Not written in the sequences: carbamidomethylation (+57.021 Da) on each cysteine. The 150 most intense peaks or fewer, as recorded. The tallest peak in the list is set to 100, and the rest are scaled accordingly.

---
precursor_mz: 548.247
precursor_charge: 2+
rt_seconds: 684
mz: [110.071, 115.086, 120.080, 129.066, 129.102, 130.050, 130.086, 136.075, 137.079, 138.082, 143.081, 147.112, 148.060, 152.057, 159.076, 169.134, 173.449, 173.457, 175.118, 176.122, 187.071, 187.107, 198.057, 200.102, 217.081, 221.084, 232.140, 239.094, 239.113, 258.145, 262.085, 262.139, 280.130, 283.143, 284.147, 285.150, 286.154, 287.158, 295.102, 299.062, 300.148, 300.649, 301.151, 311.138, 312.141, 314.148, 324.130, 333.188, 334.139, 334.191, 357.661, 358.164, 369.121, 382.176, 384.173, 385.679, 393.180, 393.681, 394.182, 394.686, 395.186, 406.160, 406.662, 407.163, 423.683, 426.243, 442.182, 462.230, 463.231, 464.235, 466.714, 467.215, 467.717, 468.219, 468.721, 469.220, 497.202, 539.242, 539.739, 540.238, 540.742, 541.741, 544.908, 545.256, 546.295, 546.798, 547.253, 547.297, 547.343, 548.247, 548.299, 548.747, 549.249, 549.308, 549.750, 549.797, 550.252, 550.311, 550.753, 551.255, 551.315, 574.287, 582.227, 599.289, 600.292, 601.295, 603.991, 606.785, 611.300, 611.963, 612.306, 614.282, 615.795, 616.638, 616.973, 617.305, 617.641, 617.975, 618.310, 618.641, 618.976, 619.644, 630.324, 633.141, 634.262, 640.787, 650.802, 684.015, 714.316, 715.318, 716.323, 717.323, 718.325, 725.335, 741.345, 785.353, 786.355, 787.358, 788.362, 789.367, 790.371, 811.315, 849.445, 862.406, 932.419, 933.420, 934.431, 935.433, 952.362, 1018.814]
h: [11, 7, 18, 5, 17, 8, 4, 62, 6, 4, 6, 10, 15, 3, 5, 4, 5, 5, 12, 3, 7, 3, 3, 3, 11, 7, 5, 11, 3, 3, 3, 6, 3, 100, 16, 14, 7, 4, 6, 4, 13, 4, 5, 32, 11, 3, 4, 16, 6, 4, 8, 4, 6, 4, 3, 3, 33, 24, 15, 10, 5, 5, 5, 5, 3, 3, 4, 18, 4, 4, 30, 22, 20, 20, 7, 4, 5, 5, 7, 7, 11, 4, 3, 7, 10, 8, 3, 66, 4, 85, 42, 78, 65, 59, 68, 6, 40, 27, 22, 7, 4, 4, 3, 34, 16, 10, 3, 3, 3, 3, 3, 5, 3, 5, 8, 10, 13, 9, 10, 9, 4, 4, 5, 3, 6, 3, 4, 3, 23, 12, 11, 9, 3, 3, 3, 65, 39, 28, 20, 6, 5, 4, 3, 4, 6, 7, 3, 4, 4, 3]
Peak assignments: 175.118 -> y1, 232.140 -> y2, 333.188 -> y3, 462.230 -> y4, 599.289 -> y5, 300.148 -> y5++, 714.316 -> y6, 357.661 -> y6++, 785.353 -> y7, 393.180 -> y7++, 932.419 -> y8, 466.714 -> y8++, 311.138 -> b2, 382.176 -> b3, 497.202 -> b4, 634.262 -> b5, 384.173 -> y7-H2O++, 283.143 -> a2, 539.242 -> parent-H2O++, 548.247 -> parent++, 159.076 -> int. TG, 187.071 -> int. AD, 324.130 -> int. ADH, 334.139 -> int. FAD, 110.071 -> imm H, 120.080 -> imm F, 136.075 -> imm Y, 137.079 -> imm Y 13C, 176.122 -> y1 13C, 284.147 -> a2 13C, 300.649 -> y5++ 13C, 312.141 -> b2 13C, 334.191 -> y3 13C, 358.164 -> y6++ 13C, 393.681 -> y7++ 13C, 394.182 -> y7++ 13C2, 394.686 -> y7++ 13C3, 463.231 -> y4 13C, 467.215 -> y8++ 13C, 467.717 -> y8++ 13C2, 468.219 -> y8++ 13C3, 548.747 -> parent++ 13C, 549.249 -> parent++ 13C2, 549.750 -> parent++ 13C3, 600.292 -> y5 13C, 601.295 -> y5 13C2, 715.318 -> y6 13C, 716.323 -> y6 13C2, 717.323 -> y6 13C3, 786.355 -> y7 13C, 787.358 -> y7 13C2, 788.362 -> y7 13C3, 933.420 -> y8 13C, 934.431 -> y8 13C2
Candidates: {"YFADHETGR": "very high, 99%"}
Elemental formula: C48H66N14O16
Calculated monoisotopic mass: 1094.4781 Da
Share of listed intensity explained: 61%
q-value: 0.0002
Source protein: Phosphoribosylformylglycinamidine synthase (purL, Q8XA46)
Position in protein: 271-279
Species: Escherichia coli

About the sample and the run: Species: Escherichia coli. Sample conditions: material: cells; medium: M9 minimal medium with glucose; extract: TCA-acetone protein extract, FASP tryptic digest; treatment: 13C-glucose labelling; dose: 5% 13C atom abundance. The proteins had been digested by trypsin. Recorded with HCD fragmentation (instrument: Orbitrap Fusion).